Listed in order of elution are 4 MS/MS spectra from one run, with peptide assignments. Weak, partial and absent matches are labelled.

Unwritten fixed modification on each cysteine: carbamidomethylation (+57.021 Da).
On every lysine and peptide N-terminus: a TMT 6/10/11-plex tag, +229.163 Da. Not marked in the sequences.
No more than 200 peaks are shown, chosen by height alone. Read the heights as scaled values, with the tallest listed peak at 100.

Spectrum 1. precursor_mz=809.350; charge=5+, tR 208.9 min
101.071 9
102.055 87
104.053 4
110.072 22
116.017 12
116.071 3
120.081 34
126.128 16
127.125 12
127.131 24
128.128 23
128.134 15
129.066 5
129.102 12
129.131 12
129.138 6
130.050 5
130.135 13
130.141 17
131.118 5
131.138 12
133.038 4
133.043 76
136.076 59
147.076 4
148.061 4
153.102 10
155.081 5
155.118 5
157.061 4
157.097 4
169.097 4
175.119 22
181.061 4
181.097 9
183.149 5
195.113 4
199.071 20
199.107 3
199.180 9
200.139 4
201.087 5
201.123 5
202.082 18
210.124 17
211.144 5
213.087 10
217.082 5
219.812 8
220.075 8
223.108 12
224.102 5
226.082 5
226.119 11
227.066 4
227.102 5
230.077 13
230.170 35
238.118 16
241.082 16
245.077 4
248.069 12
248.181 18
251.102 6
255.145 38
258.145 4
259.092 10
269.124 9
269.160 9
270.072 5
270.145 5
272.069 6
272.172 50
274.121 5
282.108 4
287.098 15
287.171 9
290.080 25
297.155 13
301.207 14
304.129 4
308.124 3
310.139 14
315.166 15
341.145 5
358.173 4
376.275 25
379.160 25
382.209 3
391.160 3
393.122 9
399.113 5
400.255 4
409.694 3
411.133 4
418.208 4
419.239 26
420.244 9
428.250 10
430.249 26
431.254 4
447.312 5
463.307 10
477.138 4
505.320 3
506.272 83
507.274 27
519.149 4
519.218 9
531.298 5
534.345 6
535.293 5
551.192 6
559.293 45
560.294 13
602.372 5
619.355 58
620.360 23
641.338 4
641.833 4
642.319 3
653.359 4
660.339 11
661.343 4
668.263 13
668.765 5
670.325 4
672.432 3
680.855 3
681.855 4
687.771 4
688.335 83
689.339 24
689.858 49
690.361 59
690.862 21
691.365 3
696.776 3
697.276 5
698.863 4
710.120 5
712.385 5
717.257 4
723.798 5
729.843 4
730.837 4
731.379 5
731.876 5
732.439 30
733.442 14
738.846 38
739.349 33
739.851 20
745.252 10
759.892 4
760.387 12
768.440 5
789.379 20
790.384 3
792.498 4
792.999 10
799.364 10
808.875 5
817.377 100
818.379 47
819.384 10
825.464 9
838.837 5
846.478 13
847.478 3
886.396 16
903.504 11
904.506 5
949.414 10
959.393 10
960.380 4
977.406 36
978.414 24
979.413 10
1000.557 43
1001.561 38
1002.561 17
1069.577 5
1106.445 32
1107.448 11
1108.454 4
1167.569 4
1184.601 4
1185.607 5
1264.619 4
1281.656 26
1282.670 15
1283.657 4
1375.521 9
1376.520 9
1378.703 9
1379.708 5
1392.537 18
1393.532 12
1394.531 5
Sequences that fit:
- AEEEECENDGVGGSLLCSY[+79.9663]GTPPDS[+79.9663]PGNLLSFPR (very low)
- AEEEECENDGVGGS[+79.9663]LLCSYGTPPDS[+79.9663]PGNLLSFPR (very low)
- AEEEECENDGVGGSLLCS[+79.9663]YGTPPDS[+79.9663]PGNLLSFPR (very low)
- AEEEECENDGVGGSLLCSYGT[+79.9663]PPDS[+79.9663]PGNLLSFPR (very low)
Precursor neutral mass: 4041.714 Da
Fragment assignments for the leading candidate: 817.377 b5, 102.055 Imm-E, 506.272 y4, 688.335 b4, 133.043 Imm-C(cam), 690.361 y13-H3PO4++ isotope, 136.076 Imm-Y, 619.355 y5, 272.172 y2, 689.858 y13-H3PO4++, 818.379 b5 isotope, 559.293 b3, 1000.557 y9, 255.145 y2-NH3, 738.846 y13++, 1001.561 y9 isotope, 977.406 b6, 230.170 intact tag, 120.081 Imm-F, 739.349 y13++ isotope, 1106.445 b7, 732.439 y6, 507.274 y4 isotope, 419.239 y3, 1281.656 y12-H3PO4, 430.249 b2, 290.080 internal EC, 978.414 b6 isotope, 689.339 b4 isotope, 127.131 reporter ion, 128.128 reporter ion, 620.360 y5 isotope, 175.119 y1, 690.862 y13-H3PO4++ 2nd isotope, 739.851 y13++ 2nd isotope, 789.379 a5, 202.082 internal GGS, 1392.537 b10, 130.141 reporter ion, 210.124 y3++, 1002.561 y9 2nd isotope, 241.082 internal EE-H2O, 126.128 reporter ion, 128.134 reporter ion, 1282.670 y12-H3PO4 isotope, 287.098 internal NDG, 315.166 internal GGSL, 733.442 y6 isotope, 301.207 b1, 310.139 internal PPD, 130.135 reporter ion, 230.077 internal ND, 846.478 y7, 560.294 b3 isotope, 131.138 reporter ion, 127.125 reporter ion, 129.131 reporter ion, 248.069 internal CS, 129.102 internal GV-CO, 1393.532 b10 isotope, 903.504 y8, 1107.448 b7 isotope, 660.339 a4, 799.364 b5-H2O, 819.384 b5 2nd isotope, 428.250 internal NLLS, 949.414 a6, 259.092 internal EE, 959.393 b6-H2O, 979.413 b6 2nd isotope, 213.087 internal PD, 1378.703 y13-H3PO4, 269.124 internal PGN, 1375.521 b10-NH3, 420.244 y3 isotope, 1376.520 b10-NH3 isotope, 181.097 internal TP-H2O, 220.075 internal CS-CO, 129.138 reporter ion, 272.069 internal EC-H2O, 535.293 y10-H3PO4++, 274.121 internal LC, 1185.607 y11-H3PO4 isotope, 201.123 internal SL, 904.506 y8 isotope, 531.298 a3, 1069.577 y10-H3PO4, 1394.531 b10 2nd isotope, 1379.708 y13-H3PO4 isotope, 155.081 internal PG, 641.338 y12-H3PO4++, 729.843 y13-H2O++, 519.149 internal CEND, 670.325 b4-H2O, 1108.454 b7 2nd isotope, 477.138 internal PPDS[+79.9663], 157.097 internal GV, 258.145 internal GSL, 1184.601 y11-H3PO4, 661.343 a4 isotope, 195.113 internal PP, 431.254 b2 isotope, 847.478 y7 isotope, 790.384 a5 isotope, 691.365 y13-H3PO4++ 3rd isotope, 199.107 internal TP, 382.209 internal PGNL

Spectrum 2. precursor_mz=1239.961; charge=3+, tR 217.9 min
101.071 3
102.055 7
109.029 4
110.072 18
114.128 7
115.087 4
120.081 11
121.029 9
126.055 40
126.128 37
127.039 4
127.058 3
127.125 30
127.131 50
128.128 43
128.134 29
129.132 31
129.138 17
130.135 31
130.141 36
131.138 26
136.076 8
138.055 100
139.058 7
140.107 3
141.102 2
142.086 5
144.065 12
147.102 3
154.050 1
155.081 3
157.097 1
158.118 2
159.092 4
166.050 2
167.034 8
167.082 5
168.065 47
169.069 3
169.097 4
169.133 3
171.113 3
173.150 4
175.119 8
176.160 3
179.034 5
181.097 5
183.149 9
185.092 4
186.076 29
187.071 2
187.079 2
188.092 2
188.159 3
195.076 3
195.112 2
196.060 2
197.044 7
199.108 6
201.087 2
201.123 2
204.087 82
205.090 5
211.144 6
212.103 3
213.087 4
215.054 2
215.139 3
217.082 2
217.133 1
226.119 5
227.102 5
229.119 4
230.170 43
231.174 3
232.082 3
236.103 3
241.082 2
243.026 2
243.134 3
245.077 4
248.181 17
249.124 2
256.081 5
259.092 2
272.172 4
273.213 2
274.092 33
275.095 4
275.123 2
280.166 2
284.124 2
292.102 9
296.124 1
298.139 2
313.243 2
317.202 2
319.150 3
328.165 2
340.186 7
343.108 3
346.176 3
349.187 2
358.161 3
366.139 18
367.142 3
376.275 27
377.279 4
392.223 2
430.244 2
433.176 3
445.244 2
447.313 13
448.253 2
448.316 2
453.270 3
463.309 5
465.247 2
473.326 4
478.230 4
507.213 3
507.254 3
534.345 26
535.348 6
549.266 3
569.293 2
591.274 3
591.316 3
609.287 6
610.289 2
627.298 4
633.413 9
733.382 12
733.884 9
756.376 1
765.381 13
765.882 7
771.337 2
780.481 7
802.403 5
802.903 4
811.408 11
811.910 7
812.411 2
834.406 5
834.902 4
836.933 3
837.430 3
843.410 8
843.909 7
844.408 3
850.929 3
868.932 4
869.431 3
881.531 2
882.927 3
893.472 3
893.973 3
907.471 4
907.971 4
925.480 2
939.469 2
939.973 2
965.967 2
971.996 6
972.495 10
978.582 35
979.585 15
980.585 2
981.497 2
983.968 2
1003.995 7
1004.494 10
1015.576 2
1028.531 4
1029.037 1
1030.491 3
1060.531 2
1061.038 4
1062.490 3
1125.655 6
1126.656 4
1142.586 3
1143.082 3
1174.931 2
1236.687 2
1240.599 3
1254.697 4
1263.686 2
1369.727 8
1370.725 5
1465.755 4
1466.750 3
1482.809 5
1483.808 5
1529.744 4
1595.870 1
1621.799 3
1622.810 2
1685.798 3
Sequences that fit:
- M[+15.9949]KESETFSDSS[+79.9663]PIEIIDEFPTFVSAK (moderate)
- M[+15.9949]KESETFSDS[+79.9663]SPIEIIDEFPTFVSAK (very low)
Precursor neutral mass: 3716.861 Da
Fragment assignments for the leading candidate: 127.131 reporter ion, 128.128 reporter ion, 230.170 intact tag, 126.128 reporter ion, 130.141 reporter ion, 978.582 y7, 130.135 reporter ion, 129.132 reporter ion, 127.125 reporter ion, 128.134 reporter ion, 376.275 y1, 131.138 reporter ion, 534.345 y3, 129.138 reporter ion, 979.585 y7 isotope, 447.313 y2, 765.381 b9++, 120.081 Imm-F, 633.413 y4, 843.410 b11-H3PO4++, 1369.727 y10, 102.055 Imm-E, 780.481 y5, 843.909 b11-H3PO4++ isotope, 340.186 internal PIE, 765.882 b9++ isotope, 1125.655 y8, 535.348 y3 isotope, 1370.725 y10 isotope, 1483.808 y11 isotope, 1482.809 y11, 1126.656 y8 isotope, 1465.755 b9-CH4SO, 1254.697 y9, 377.279 y1 isotope, 1529.744 b9, 231.174 intact tag isotope, 1466.750 b9-CH4SO isotope, 358.161 internal IDE, 453.270 internal PIEI, 1685.798 b11-H3PO4, 844.408 b11-H3PO4++ 2nd isotope, 346.176 internal FPT, 328.165 internal FPT-H2O, 448.316 y2 isotope, 980.585 y7 2nd isotope, 1015.576 b5-CH4SO, 445.244 internal PTFV, 881.531 y6, 1236.687 y9-H2O, 756.376 b9-H2O++

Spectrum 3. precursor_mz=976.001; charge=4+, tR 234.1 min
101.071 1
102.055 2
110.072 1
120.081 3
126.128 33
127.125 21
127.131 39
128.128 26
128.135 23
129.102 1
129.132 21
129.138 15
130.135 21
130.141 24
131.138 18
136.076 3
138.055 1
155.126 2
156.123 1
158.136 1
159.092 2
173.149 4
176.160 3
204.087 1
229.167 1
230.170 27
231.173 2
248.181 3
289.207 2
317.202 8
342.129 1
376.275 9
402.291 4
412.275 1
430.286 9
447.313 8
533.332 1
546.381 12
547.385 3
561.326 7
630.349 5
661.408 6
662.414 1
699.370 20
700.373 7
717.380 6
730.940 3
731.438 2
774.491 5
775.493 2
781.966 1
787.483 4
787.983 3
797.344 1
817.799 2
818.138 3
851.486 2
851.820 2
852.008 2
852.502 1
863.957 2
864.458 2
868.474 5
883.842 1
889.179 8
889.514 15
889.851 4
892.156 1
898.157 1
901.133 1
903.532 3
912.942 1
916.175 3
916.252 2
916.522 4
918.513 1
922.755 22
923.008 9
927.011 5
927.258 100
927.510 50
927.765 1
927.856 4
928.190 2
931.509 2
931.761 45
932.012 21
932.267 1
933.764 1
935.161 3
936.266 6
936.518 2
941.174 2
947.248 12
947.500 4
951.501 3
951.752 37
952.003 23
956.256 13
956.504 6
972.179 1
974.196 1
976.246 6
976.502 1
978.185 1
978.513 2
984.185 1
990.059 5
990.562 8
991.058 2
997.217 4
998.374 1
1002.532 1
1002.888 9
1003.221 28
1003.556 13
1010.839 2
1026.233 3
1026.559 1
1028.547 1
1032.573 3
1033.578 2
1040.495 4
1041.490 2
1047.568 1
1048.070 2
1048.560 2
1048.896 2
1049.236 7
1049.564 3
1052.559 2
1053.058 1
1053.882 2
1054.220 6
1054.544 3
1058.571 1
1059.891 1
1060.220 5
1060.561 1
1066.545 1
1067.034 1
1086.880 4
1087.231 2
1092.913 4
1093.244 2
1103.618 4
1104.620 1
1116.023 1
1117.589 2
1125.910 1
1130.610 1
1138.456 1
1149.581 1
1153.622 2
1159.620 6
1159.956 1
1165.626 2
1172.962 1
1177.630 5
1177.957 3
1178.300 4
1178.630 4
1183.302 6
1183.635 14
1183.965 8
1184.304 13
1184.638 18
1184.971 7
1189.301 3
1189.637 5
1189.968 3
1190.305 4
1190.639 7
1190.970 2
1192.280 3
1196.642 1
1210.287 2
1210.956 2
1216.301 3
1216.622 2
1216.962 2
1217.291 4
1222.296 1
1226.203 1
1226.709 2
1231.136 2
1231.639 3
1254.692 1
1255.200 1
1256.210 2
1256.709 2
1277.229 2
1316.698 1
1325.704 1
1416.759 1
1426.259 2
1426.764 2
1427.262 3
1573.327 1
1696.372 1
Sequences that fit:
- SLMSS[+79.9663]PEDLT[+79.9663]KDFEELKAEEIDVAK (low)
- SLMS[+79.9663]S[+79.9663]PEDLTKDFEELKAEEIDVAK (very low)
- SLMS[+79.9663]SPEDLT[+79.9663]KDFEELKAEEIDVAK (very low)
Precursor neutral mass: 3899.975 Da
Fragment assignments for the leading candidate: 127.131 reporter ion, 126.128 reporter ion, 230.170 intact tag, 128.128 reporter ion, 130.141 reporter ion, 128.135 reporter ion, 127.125 reporter ion, 130.135 reporter ion, 129.132 reporter ion, 131.138 reporter ion, 129.138 reporter ion, 546.381 y3, 376.275 y1, 430.286 b2, 317.202 b1, 447.313 y2, 990.562 y13++ isotope, 561.326 b3, 661.408 y4, 717.380 b5-H3PO4, 630.349 b4-H2O, 990.059 y13++, 774.491 y5, 1103.618 y8, 787.483 y10++, 916.522 y12++, 402.291 a2, 903.532 y6, 120.081 Imm-F, 818.138 y15+++ isotope, 951.501 precursor-H3PO4++++, 787.983 y10++ isotope, 547.385 y3 isotope, 1032.573 y7, 730.940 y9++, 102.055 Imm-E, 817.799 y15+++, 289.207 a1, 991.058 y13++ 2nd isotope, 731.438 y9++ isotope, 775.493 y5 isotope, 1033.578 y7 isotope, 231.173 intact tag isotope, 1048.070 y14++ isotope, 1226.709 y15++ isotope, 852.008 y11++, 1104.620 y8 isotope, 662.414 y4 isotope, 1047.568 y14++, 533.332 a3, 912.942 b12-H3PO4++, 1316.698 y16++, 412.275 b2-H2O, 797.344 b5-H2O, 1226.203 y15++

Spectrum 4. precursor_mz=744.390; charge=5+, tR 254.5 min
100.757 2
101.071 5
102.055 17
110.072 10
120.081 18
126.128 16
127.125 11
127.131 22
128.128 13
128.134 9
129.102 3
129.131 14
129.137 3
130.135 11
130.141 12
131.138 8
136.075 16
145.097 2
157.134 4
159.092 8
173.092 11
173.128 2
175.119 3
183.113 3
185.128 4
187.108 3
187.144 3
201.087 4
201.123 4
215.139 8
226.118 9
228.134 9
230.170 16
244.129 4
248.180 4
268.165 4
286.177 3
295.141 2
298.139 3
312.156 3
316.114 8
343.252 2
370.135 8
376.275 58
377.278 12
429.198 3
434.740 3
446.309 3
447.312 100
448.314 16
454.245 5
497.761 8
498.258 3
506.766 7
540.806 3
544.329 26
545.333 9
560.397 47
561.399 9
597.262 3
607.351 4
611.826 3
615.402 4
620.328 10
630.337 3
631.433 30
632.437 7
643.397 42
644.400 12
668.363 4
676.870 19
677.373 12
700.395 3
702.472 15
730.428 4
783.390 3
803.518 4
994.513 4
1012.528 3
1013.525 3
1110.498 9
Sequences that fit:
- LSNVSS[+79.9663]SGSINLLES[+79.9663]PQLATLAEDVTAALAK (very low)
- LSNVSSS[+79.9663]GSINLLES[+79.9663]PQLATLAEDVTAALAK (very low)
- LSNVSS[+79.9663]SGS[+79.9663]INLLESPQLATLAEDVTAALAK (very low)
- LSNVSS[+79.9663]S[+79.9663]GSINLLESPQLATLAEDVTAALAK (very low)
Precursor neutral mass: 3716.914 Da
Fragment assignments for the leading candidate: 447.312 y2, 376.275 y1, 560.397 y3, 643.397 b4, 631.433 y4, 544.329 b3, 127.131 reporter ion, 102.055 Imm-E, 126.128 reporter ion, 448.314 y2 isotope, 230.170 intact tag, 702.472 y5, 129.131 reporter ion, 128.128 reporter ion, 644.400 b4 isotope, 130.141 reporter ion, 377.278 y1 isotope, 130.135 reporter ion, 173.092 internal AT, 127.125 reporter ion, 561.399 y3 isotope, 226.118 internal PQ, 1110.498 b9-H2O, 228.134 internal IN, 128.134 reporter ion, 545.333 b3 isotope, 215.139 internal TL, 131.138 reporter ion, 316.114 internal AED, 632.437 y4 isotope, 101.071 Imm-Q, 201.087 internal AE, 185.128 internal LA, 730.428 b5, 615.402 a4, 803.518 y6, 268.165 internal LAT-H2O, 201.123 internal SI, 157.134 internal LA-CO, 244.129 internal TAA, 187.108 internal VS, 286.177 internal LAT, 429.198 internal LAED, 183.113 internal SI-H2O, 187.144 internal TL-CO, 129.137 reporter ion, 173.128 internal SI-CO, 145.097 internal AT-CO, 343.252 b1

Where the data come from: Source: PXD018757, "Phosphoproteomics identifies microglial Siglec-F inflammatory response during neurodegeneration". Biological source: Mus musculus. Experimental condition: method: TMT labelled, phosphopeptide enrichment, LC-MS/MS. Digest: trypsin. The technique used to fragment the peptides was HCD.